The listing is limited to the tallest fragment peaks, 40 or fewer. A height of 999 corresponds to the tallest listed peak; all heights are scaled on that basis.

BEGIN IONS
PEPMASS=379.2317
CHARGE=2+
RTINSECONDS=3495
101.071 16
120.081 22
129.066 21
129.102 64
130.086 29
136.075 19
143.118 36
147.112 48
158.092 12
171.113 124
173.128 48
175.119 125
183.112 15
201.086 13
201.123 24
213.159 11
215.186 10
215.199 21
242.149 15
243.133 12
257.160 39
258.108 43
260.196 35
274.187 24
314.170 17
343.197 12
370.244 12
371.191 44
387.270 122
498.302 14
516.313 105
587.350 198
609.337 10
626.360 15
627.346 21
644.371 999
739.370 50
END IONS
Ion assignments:
175.119 y1 +R
274.187 y2 +V
387.270 y3 +L
516.313 y4 +Q(deam)
587.350 y5 +A
644.371 y6 +G
171.113 b2 +IG
242.149 b3 +A
371.191 b4 +Q(deam)
158.092 y1-NH3
257.160 y2-NH3
370.244 y3-NH3
498.302 y4-H2O
627.346 y6-NH3
143.118 a2
343.197 a4
101.071 internal GA-CO
129.066 internal GA
201.086 internal AQ(deam)
213.159 internal LV
243.133 internal Q(deam)L
258.108 internal GAQ(deam)
314.170 internal AQ(deam)L
Matches: {"IGAQ(deam)LVR": "moderate, 75%", "LGAQ(deam)LVR": "very low, 25%"}
Mass alone cannot separate the I and L versions.
Observed mass: 756.449 Da

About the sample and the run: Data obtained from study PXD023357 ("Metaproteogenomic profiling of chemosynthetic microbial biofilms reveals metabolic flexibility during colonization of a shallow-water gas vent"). The sample: organism: microbial mat metagenome (Epsilon- and Gammaproteobacteria); material: filamentous microbial biofilm; setting: shallow-water marine gas vent, about 3 m depth; extract: total protein, Laemmli buffer and urea, in-gel trypsin digest; method: label-free nanoLC-MS/MS, C18, Q Exactive HF, data-dependent acquisition. Digested with trypsin.